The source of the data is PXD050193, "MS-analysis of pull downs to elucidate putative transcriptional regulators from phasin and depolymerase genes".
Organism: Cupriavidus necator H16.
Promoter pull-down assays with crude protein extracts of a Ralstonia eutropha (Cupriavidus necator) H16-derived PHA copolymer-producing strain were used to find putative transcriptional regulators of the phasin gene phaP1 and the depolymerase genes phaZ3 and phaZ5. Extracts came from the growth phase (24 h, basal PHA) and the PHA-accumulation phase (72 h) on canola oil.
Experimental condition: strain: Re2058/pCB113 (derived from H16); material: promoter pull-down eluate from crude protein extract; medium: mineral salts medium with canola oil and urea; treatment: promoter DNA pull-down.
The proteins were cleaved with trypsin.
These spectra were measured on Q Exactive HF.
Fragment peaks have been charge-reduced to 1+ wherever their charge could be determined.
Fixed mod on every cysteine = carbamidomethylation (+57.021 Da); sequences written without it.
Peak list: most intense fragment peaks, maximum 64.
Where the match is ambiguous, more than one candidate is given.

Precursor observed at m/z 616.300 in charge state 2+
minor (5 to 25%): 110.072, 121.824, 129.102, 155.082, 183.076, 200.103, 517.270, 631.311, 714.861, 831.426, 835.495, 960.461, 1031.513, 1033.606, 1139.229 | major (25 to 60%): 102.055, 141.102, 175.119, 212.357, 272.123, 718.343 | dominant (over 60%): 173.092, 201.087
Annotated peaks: y1 +R (175.119), y5 (517.270), y6 +N (631.311), y7 +S (718.343), y8 +L (831.426), y9 +E (960.461), y10 +A (1031.513), b2 +AE (201.087), b3 +A (272.123), b2-H2O (183.076), a2 (173.092), immonium E (102.055)
Candidate: AEAELSNAAAER
P(correct): 99%
Runners-up: none
Mods: none
Formula: C49H82N16O21
Share of listed intensity explained: 69%
Bond coverage: 7 of 11
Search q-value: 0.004
Protein's organism: Cupriavidus necator
Measured neutral mass: 1230.585 Da
Peptide ends: one end was not made by the enzyme
Order taken from the database: A1-E2, A8-E11